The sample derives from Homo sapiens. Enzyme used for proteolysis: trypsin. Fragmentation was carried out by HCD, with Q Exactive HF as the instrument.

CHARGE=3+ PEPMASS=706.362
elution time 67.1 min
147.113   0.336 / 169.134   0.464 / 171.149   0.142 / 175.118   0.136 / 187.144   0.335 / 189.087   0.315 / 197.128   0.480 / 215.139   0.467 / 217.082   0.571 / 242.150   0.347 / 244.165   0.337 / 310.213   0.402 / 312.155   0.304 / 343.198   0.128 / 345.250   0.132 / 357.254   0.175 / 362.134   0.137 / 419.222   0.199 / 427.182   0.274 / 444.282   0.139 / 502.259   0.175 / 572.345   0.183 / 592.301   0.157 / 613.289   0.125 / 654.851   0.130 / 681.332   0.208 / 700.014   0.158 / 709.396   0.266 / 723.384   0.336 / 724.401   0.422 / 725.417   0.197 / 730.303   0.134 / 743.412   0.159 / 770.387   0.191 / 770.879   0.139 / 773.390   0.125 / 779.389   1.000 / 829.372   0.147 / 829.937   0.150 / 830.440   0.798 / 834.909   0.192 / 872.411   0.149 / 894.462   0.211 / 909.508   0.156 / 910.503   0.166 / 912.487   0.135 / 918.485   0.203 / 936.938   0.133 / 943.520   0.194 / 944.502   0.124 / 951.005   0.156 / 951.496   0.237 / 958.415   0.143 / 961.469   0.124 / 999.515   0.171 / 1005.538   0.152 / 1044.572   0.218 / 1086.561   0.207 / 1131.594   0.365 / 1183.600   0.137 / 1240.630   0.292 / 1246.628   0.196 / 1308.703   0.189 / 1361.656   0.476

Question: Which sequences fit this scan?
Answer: SEIENVHGFVSHSHISPIK
Reliability: almost certain
Runners-up: n/a

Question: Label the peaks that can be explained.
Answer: 147.113 y1+ +K; 357.254 y3+ +PI; 444.282 y4+ +S; 1005.538 y9+; 1308.703 y12+ +GFV; 654.851 y12++; 723.384 y13++ +H; 829.937 y15++ +NV; 894.462 y16++ +E; 951.005 y17++ +I; 217.082 b2+ +SE; 312.155 b3-H2O+; 872.411 b16-NH3++; 189.087 a2+

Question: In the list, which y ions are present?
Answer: y1, y3, y4, y9, y12, y13, y15, y16 and y17.

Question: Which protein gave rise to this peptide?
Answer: Disks large homolog 1 (DLG1, Q12959), residues 143 to 161.

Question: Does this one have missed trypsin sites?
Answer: Missed sites: 0.

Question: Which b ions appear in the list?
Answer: b2.